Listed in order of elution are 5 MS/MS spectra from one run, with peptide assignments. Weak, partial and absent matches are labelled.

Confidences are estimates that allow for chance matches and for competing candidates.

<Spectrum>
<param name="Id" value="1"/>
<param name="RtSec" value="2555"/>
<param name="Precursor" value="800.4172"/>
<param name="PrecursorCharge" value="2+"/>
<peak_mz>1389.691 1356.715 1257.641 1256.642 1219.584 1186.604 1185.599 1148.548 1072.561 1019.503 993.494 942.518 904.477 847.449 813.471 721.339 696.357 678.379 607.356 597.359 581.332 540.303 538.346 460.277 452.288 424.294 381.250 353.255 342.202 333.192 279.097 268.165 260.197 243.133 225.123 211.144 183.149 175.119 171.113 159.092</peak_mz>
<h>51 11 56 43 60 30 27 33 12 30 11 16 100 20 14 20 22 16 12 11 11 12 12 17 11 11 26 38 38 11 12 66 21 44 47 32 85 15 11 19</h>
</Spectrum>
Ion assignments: int(LG) at 171.113, a2 at 183.149, b2 at 211.144, int(EL-H2O) at 225.123, int(EL) at 243.133, y2 at 260.197, b3 at 268.165, a4 at 353.255, b4 at 381.250, a5 at 424.294, b5 at 452.288, y4 at 460.277, b6 at 581.332, y6 at 678.379, b7 at 696.357, y8 at 904.477, b10 at 993.494, y9 at 1019.503, y10 at 1148.548, y11 at 1219.584, y13 at 1389.691
Peptide call: PLGLAEDPEAFAELK
ID confidence: very strong, 99%
Close rivals: none in contention
Molecular formula: C73H114N16O24; Cleavages seen: 10 of 14; Neutral mass: 1598.820 Da; Cleavage: one end was not made by the enzyme

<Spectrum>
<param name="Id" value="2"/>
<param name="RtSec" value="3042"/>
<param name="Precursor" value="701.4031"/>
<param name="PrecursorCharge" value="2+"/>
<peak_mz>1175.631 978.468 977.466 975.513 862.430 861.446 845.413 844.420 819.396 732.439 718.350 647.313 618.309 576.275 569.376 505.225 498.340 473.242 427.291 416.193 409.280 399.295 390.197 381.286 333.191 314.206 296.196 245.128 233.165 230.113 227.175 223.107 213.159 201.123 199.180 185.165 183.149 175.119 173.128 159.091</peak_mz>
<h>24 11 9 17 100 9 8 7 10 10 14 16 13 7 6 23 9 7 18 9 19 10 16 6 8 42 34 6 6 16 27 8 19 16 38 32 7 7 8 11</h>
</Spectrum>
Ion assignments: int(LS-CO) at 173.128, a2 at 199.180, int(LS) at 201.123, b2 at 227.175, int(PF) at 245.128, b3-H2O at 296.196, b3 at 314.206, y3 at 390.197, a4 at 399.295, b4-H2O at 409.280, b4 at 427.291, int(PFLN[Deamidated]) at 473.242, y4 at 505.225, y5 at 618.309, y7-H2O at 844.420, y7 at 862.430, y8 at 975.513, y10 at 1175.631
Peptide call: ILSLLPFLN[Deamidated]NEK
ID confidence: very strong, 98%
Close rivals: none in contention
Molecular formula: C66H108N14O19; Cleavages seen: 7 of 11; Neutral mass: 1400.792 Da

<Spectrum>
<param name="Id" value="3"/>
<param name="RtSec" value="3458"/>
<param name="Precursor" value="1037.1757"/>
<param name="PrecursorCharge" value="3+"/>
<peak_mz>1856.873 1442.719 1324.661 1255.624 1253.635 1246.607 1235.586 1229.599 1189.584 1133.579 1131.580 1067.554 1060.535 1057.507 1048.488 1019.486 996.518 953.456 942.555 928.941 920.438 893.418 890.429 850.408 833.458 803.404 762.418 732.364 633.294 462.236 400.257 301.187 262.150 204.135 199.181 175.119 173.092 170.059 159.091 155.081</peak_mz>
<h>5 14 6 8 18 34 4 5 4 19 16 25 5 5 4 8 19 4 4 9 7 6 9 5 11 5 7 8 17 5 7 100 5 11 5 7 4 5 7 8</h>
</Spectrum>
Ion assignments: b2 at 155.081, Imm-W at 159.091, int(AT) at 173.092, y2 at 204.135, y3 at 301.187, y4 at 400.257, int(TNFV) at 462.236, y7 at 762.418, y8 at 833.458, b17^2+ at 893.418, b18-NH3^2+ at 920.438, b18^2+ at 928.941, y9 at 996.518, b20-H2O^2+ at 1048.488, b20^2+ at 1057.507, b10 at 1060.535, y10 at 1067.554, b11 at 1131.580, b12-NH3 at 1229.599, b12 at 1246.607, y11 at 1253.635, y12 at 1324.661, b14 at 1442.719, b18 at 1856.873
Peptide call: GPLENLADHLADPVN[Deamidated]NNAWAYATNFVPGK
ID confidence: very weak, 35%
Close rivals: GPLENLADHLADPVNN[Deamidated]NAWAYATNFVPGK (very weak, 30%); GPLENLADHLADPVNNN[Deamidated]AWAYATNFVPGK (very weak, 30%)
Neutral mass: 3108.505 Da

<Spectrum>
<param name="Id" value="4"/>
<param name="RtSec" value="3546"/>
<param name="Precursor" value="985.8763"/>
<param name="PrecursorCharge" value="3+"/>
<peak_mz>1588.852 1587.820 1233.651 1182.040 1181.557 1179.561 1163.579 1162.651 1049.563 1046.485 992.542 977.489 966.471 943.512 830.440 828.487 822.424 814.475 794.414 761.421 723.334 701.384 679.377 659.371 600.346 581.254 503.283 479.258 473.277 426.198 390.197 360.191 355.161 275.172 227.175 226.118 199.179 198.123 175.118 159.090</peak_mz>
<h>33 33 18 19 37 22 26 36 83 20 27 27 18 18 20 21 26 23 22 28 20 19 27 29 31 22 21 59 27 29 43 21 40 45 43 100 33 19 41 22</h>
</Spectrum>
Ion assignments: a2 at 199.179, b2 at 227.175, y2 at 275.172, int(PEQ) at 355.161, int(PVY) at 360.191, y3 at 390.197, int(QAPE) at 426.198, int(PVYL) at 473.277, y4 at 503.283, y6 at 659.371, int(PVYLVE) at 701.384, y15^2+ at 794.414, b7 at 828.487, y9 at 992.542, y10 at 1049.563, y11 at 1162.651, y15 at 1587.820
Peptide call: LLEPVYLVEIQAPEQALGGIYGVLN[Deamidated]QK
ID confidence: strong, 90%
Close rivals: none in contention
Molecular formula: C137H219N31O41; Cleavages seen: 10 of 26; Neutral mass: 2954.607 Da

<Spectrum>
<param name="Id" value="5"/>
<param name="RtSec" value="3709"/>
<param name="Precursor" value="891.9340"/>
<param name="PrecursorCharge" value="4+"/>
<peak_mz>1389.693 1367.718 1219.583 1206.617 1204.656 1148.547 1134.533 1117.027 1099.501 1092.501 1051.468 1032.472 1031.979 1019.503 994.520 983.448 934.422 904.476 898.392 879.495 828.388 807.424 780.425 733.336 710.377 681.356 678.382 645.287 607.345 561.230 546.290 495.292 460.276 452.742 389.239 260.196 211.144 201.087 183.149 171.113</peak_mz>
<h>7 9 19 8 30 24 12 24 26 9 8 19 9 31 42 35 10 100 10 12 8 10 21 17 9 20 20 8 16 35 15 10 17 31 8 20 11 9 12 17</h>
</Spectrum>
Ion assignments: b2 at 171.113, int(PL-CO) at 183.149, int(AE) at 201.087, int(PL) at 211.144, y2 at 260.196, y3 at 389.239, y8^2+ at 452.742, y4 at 460.276, b6 at 495.292, y5 at 607.345, int(PEAFAE) at 645.287, y6 at 678.382, b8 at 681.356, b9 at 780.425, y7 at 807.424, b10 at 879.495, y8 at 904.476, b11 at 994.520, y9 at 1019.503, y21^2+ at 1099.501, y10 at 1148.547, b13 at 1204.656, y11 at 1219.583, b14 at 1367.718, y13 at 1389.693
Peptide call: VAGGPLGEVVDPLYPGGSFDPLGLAEDPEAFAELK plus a calcium ion in place of two protons (+37.947 Da), site not determined
ID confidence: strong, 90%
Close rivals: none in contention
Neutral mass: 3563.707 Da

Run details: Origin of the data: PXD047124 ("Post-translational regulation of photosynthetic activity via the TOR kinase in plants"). In terms of species, the sample is from Nicotiana benthamiana. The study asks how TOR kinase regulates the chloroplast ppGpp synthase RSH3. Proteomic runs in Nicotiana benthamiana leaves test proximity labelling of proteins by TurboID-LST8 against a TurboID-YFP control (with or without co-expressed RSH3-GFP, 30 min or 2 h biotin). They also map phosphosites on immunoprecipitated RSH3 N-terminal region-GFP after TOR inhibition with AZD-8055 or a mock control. Agroinfiltrated leaves; biotin-labelled proteins enriched on streptavidin beads, or GFP-fusions immunoprecipitated with anti-GFP nanobody beads; on-bead or S-trap trypsin digestion; C18 nanoLC, Q Exactive Plus positive mode, top-10 DDA. The digesting enzyme was trypsin. Fragmentation: HCD.